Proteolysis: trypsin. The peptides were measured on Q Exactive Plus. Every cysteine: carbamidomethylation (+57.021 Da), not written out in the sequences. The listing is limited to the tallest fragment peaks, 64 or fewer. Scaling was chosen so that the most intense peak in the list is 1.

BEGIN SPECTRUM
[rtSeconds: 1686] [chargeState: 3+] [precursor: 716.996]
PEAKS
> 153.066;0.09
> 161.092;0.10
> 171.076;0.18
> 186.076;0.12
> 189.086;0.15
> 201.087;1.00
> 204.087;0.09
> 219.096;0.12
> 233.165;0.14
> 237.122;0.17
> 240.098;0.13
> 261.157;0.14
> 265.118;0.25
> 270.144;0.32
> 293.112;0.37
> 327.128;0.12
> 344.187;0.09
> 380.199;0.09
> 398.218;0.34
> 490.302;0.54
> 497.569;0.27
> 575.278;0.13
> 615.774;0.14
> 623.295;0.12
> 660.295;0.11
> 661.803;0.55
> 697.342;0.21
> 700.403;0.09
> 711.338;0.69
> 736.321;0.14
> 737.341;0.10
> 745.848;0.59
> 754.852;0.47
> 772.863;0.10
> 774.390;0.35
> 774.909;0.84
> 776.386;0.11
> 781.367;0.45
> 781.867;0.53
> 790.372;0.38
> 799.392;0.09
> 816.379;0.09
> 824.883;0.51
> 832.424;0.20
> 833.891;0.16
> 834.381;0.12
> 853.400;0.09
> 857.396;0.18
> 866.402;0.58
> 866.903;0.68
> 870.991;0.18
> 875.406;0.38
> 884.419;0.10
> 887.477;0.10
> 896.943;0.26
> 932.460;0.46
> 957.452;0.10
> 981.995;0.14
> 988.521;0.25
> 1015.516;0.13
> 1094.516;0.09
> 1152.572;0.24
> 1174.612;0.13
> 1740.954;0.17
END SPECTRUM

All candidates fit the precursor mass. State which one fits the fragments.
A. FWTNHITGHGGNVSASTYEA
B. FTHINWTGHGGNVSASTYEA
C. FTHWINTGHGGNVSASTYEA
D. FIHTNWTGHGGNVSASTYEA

Pick D, FIHTNWTGHGGNVSASTYEA.

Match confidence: 99%
Ions assigned: 201.087 y(2)-18, 711.338 b(13)^2, 745.848 b(14)-18^2, 661.803 b(12)^2, 781.867 b(15)-17^2, 824.883 b(16)-18^2, 754.852 b(14)^2, 781.367 b(6)-18, 875.406 b(17)-18^2, 790.372 b(15)^2, 293.112 int(YE), 398.218 b(3), 265.118 int(TY), 171.076 int(ST-18), 237.122 int(TY-28), 833.891 b(16)^2, 189.086 int(ST), 261.157 b(2), 233.165 a(2), 219.096 y(2), 884.419 b(17)^2, 161.092 int(ST-28), 957.452 b(8), 799.392 b(6), 1094.516 b(9)